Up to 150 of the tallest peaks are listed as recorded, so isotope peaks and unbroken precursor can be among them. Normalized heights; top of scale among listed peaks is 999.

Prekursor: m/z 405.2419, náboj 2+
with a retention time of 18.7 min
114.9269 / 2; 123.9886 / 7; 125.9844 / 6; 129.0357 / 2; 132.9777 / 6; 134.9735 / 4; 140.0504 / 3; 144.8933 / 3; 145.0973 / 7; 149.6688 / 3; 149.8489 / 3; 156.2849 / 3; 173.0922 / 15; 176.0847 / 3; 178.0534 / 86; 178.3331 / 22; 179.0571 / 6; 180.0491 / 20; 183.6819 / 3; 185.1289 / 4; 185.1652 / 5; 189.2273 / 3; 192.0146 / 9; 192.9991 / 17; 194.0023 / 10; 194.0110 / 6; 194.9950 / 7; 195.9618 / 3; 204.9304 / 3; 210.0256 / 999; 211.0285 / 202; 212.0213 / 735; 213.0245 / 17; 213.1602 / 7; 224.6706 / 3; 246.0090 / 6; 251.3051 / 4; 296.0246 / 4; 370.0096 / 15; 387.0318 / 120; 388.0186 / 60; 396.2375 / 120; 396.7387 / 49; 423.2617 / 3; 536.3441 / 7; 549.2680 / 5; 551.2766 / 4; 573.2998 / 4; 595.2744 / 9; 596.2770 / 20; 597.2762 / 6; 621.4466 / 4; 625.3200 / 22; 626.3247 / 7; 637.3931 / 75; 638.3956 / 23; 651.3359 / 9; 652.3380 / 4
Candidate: not identified
Observed mass: 808.469 Da

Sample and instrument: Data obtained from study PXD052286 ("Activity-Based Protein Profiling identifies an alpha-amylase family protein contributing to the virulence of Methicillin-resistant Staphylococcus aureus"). Material from Staphylococcus aureus was analysed. Conditions of this sample: strain: USA300 JE2; material: cells; medium: tryptic soy agar with 100 mM MgCl2; time: 24 h growth; extract: streptavidin enrichment of probe-labelled proteins. Protease for the digest: trypsin. Instrument = LTQ Orbitrap; fragmentation = CID.